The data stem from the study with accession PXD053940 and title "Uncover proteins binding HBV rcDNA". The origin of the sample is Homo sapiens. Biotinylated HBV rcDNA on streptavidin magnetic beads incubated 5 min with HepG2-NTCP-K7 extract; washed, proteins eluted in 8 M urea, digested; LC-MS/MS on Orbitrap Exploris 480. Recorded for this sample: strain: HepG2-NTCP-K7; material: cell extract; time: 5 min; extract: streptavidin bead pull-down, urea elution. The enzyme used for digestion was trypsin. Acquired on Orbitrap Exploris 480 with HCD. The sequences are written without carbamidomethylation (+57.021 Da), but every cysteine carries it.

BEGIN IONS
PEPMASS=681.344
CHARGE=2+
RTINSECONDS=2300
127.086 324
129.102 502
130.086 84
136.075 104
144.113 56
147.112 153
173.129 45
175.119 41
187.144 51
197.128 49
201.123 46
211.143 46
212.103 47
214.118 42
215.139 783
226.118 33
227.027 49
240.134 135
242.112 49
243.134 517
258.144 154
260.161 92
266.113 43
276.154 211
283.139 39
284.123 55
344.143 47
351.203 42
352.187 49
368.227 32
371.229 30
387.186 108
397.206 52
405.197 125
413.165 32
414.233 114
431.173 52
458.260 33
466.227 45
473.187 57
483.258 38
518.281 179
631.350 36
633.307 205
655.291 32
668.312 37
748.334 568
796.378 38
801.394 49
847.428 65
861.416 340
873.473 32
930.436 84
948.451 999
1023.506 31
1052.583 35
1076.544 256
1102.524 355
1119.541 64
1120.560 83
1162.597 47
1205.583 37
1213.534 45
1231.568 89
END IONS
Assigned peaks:
147.112 y1+
276.154 y2+
405.197 y3+
518.281 y4+
633.307 y5+
748.334 y6+
861.416 y7+
948.451 y8+
1119.541 y9+
243.134 b2+
414.233 b3+
129.102 y1-H2O+
130.086 y1-NH3+
258.144 y2-H2O+
387.186 y3-H2O+
930.436 y8-H2O+
1102.524 y9-NH3+
1231.568 y10-NH3+
397.206 b3-NH3+
483.258 b4-H2O+
215.139 a2+
173.129 int(SI-CO)
201.123 int(SI)
344.143 int(IDD)
431.173 int(SIDD)
473.187 int(DDLE)
Candidate: LEK(+43.01)SIDDLEEK
Confidence: fairly confident
PTMs: carbamylation on K3 | Elemental formula: C57H96N14O24 | Monoisotopic mass: 1360.6722 Da | Cleavages seen: 9 of 10